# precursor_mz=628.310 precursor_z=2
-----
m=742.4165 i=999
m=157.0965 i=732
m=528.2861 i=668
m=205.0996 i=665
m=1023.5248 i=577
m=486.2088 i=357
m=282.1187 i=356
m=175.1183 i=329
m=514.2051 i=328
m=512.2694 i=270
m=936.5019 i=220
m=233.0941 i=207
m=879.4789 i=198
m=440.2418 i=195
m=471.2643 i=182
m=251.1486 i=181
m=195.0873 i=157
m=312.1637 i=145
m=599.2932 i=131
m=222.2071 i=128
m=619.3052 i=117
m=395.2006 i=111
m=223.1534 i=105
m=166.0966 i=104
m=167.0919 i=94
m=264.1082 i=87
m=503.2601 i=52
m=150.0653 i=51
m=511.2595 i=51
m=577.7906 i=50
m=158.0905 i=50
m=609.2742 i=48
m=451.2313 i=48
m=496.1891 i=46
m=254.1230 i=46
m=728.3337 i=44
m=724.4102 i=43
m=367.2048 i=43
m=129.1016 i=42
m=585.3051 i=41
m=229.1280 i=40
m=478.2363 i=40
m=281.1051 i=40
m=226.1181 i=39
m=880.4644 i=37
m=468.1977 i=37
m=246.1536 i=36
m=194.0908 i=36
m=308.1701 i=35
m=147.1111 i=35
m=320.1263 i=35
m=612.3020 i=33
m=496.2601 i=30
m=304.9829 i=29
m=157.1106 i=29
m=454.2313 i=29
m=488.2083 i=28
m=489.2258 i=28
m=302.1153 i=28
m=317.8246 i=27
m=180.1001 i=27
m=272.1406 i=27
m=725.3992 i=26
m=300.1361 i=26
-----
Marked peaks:
158.0905,y1-NH3
167.0919,int(GH-CO)
175.1183,y1
195.0873,int(GH)
205.0996,a2
223.1534,int(HL-CO)
226.1181,int(PQ)
229.1280,y2-NH3
233.0941,b2
246.1536,y2
251.1486,int(HL)
264.1082,int(SGH-H2O)
282.1187,int(SGH)
302.1153,b3-H2O
308.1701,int(GHL)
320.1263,b3
395.2006,int(SGHL)
440.2418,y8²⁺
471.2643,y4
486.2088,a5
496.1891,b5-H2O
503.2601,y10-H2O²⁺
511.2595,y5-NH3
512.2694,y10²⁺
514.2051,b5
528.2861,y5
577.7906,y11²⁺
609.2742,b6-H2O
612.3020,y6-NH3
619.3052,p-H2O²⁺
724.4102,y7-H2O
728.3337,b7
742.4165,y7
879.4789,y8
936.5019,y9
1023.5248,y10
Leading candidate: TMSGHLTGPQAR
ID confidence: 99%
Alternative assignments: nothing close
Share of listed intensity explained: 78% | Protein: Intersectin-1 (Itsn1, Q9Z0R4) | Residues: 235-246 | Protein's organism: Mus musculus

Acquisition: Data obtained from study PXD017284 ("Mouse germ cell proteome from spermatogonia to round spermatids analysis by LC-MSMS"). The sample analysed here came from Mus musculus. enzyme=trypsin. Mass spectrometer Q Exactive HF, fragmentation HCD.